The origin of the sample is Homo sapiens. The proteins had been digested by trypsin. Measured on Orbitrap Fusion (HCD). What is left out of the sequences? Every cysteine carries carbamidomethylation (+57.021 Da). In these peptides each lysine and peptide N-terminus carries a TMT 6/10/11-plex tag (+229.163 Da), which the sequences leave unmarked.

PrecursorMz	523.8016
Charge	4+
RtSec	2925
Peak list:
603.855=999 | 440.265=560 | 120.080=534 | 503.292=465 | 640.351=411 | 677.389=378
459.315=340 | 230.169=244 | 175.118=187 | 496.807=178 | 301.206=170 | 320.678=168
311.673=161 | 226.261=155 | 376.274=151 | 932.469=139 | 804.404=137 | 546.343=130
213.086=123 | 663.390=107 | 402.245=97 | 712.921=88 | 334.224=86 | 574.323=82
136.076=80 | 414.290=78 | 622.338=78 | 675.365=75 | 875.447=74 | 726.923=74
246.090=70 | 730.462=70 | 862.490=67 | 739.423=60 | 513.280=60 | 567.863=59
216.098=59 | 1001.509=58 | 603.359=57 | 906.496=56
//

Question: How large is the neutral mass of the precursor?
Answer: Take the m/z, subtract 1.00728, multiply what remains by 4, and you get 2091.177 Da.

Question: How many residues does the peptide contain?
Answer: 16 residues.

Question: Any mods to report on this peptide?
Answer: Yes. On the peptide: deamidation on N9.

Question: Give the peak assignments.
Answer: y1 +R = 175.12, y3 +NL = 402.25, y4 +T = 503.29, y5 +H = 640.35, y5++ = 320.68, y6 +V = 739.42, y8 +N[Deamidated]F = 1001.51, b1 +A = 301.21, b4++ +PIR = 334.22, b6++ +PD = 440.27, b7++ +I = 496.81, b8++ +V = 546.34, b9++ +N[Deamidated] = 603.86, b10++ +F = 677.39, b11++ +V = 726.92, y5-H2O = 622.34, y5-H2O++ = 311.67, b6-NH3 = 862.49, int PD = 213.09, int TN = 216.10, immonium F = 120.08, intact tag = 230.17

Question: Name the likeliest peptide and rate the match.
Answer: APIRPDIVN[Deamidated]FVHTNLR (0.98)

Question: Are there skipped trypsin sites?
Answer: No.